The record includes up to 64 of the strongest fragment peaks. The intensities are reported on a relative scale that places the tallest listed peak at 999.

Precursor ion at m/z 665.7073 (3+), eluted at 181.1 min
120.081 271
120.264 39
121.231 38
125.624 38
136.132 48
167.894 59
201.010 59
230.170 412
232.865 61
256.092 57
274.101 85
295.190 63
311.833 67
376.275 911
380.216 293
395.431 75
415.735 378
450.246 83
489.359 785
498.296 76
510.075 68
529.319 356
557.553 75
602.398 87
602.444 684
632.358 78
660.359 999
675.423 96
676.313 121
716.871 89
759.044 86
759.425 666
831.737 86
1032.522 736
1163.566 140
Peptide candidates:
1) [TMT6plex]-DLAMVASDMMVLLK[TMT6plex] (0.99)
Mods: a TMT 6/10/11-plex tag on the N-terminus and a TMT 6/10/11-plex tag on K14; Calculated mass: 1994.1020 Da; Intensity explained: 71%; Protein: Retinoid-inducible serine carboxypeptidase (SCPEP1, Q9HB40); Residues: 134-147; Observed mass: 1994.100 Da; Stretches of unproven order: D1-A3, A6-D8, M10-V11
Ion assignments:
376.275	y1
489.359	y2
602.444	y3
529.319	b3
660.359	b4
759.425	b5
1032.522	b8
1163.566	b9
256.092	ASD-H2O internal
274.101	ASD internal
230.170	cleaved tag

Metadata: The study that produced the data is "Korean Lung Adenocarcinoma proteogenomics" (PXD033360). The sample is from Homo sapiens. Experimental condition: material: lung tissue; clinical group: never-smoker lung adenocarcinoma without EGFR or ALK alteration; extract: tryptic peptides, high-pH reversed-phase fraction, global proteome; fraction: 20. The digesting enzyme was trypsin. Fragment spectra were generated by HCD and measured on Q Exactive.